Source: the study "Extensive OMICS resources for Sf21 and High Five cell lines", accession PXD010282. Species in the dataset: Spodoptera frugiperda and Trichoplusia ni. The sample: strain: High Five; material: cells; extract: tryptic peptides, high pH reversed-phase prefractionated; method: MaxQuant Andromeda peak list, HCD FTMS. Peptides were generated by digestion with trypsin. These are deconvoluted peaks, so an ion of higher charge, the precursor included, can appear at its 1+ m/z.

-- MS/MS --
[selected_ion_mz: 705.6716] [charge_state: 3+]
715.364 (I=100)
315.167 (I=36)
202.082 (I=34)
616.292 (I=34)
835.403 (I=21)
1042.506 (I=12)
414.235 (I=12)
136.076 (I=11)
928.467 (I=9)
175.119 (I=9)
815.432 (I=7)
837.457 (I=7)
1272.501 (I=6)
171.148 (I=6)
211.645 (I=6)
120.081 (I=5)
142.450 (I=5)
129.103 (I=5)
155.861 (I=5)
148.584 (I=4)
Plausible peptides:
1. SNLVVENADMNNVVYMFR [90%]
Modified residues: none
Precursor mass error: +0.2 ppm
Protein match: Adenylyl cyclase-associated protein (LOC113502194, A0A7E5WFG4)
Protein positions: 403-420
Taxon: Trichoplusia ni
Order not fixed by the main ion series: S1-N2, V5-M10, N12-V13, Y15-F17
What each peak is: 120.081 is imm(F), 136.076 is imm(Y), 175.119 is y1, 202.082 is b2, 315.167 is b3, 414.235 is b4, 616.292 is y4, 715.364 is y5, 928.467 is y7, 1042.506 is y8